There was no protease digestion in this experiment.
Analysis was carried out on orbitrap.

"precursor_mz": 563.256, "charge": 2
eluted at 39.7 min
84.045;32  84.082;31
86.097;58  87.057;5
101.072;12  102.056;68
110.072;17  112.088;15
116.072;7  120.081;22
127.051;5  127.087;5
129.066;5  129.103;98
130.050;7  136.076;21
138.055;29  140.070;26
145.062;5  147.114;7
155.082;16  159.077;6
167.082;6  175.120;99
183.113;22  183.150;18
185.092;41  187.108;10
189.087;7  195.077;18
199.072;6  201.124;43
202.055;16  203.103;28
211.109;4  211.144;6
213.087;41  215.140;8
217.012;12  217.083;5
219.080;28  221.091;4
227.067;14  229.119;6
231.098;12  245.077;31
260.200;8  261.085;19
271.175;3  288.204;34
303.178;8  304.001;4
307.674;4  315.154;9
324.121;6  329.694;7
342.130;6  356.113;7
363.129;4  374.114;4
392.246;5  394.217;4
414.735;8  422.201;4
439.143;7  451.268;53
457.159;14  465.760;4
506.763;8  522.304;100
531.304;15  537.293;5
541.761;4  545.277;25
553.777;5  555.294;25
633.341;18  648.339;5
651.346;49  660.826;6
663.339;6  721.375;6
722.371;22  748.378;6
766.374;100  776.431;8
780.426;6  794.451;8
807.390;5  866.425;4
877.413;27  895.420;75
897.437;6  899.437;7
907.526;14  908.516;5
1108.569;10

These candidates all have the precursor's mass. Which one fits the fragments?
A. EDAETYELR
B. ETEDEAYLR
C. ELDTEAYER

Answer: B (ETEDEAYLR). Matching b and y ions: 3 for A, 8 for B and 1 for C.

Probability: 0.99
Explained peaks: 175.120 is y1; 288.204 is y2; 451.268 is y3; 522.304 is y4; 651.346 is y5; 766.374 is y6; 895.420 is y7; 231.098 is b2; 271.175 is y2-NH3; 633.341 is y5-H2O; 877.413 is y7-H2O; 213.087 is b2-H2O; 342.130 is b3-H2O; 457.159 is b4-H2O; 102.056 is a1; 203.103 is a2; 217.083 is int(ED-CO); 227.067 is int(ED-H2O); 245.077 is int(ED); 84.045 is E-H2O immonium; 86.097 is L/I immonium; 112.088 is R-NH3 immonium; 136.076 is Y immonium